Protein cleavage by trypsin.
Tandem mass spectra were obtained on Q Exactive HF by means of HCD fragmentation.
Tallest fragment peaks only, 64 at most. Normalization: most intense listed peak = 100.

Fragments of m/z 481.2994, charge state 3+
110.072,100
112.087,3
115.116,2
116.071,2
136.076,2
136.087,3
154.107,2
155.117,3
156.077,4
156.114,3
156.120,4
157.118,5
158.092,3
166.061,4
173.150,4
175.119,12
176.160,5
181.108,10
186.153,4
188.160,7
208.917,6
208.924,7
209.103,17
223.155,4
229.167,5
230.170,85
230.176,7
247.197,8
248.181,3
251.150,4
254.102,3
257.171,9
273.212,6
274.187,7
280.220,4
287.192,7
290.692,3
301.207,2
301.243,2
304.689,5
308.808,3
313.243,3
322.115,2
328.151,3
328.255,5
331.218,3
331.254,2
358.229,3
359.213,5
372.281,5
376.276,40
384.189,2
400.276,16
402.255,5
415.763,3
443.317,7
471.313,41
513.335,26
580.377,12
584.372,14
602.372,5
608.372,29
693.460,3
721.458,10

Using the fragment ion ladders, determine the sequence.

Since the precursor at m/z 481.2994 has charge 3+, its neutral mass is 1440.876 Da.

For the y series, read from the C-terminus and start from water plus a proton (19.018):
y1 376.276: +357.258 = K(+229.16)
y2 513.335: +137.059 = H
y3 584.372: +71.037 = A
Step from the final y ion to the whole peptide (MH+): 857.51 = a gap, left open

Series: b; read from: N-terminus; start: a proton (1.007):
b1 287.192: +286.185 = G with the terminal +229.16
b2 400.276: +113.084 = L/I
b3 471.313: +71.037 = A
b4 608.372: +137.059 = H
b5 721.458: +113.086 = L/I

Joining the ladders at b 721.458 and y 584.372: 137.06 = H

The peptide that matches is [+229.1629]-GLAHLHAHK[+229.1629], with a calculated mass of 1440.872 Da. Note that the steps do not separate L from I.

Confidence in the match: 0.99
Fragment ions: 110.072 H immonium, 181.108 internal-AH-28, 209.103 internal-AH, 223.155 internal-HL-28, 230.170 tag ion, 251.150 internal-HL, 257.171 y2^2, 287.192 b1, 304.689 b4^2, 372.281 a2, 376.276 y1, 400.276 b2, 443.317 a3, 471.313 b3, 513.335 y2, 580.377 a4, 584.372 y3, 608.372 b4, 693.460 a5, 721.458 b5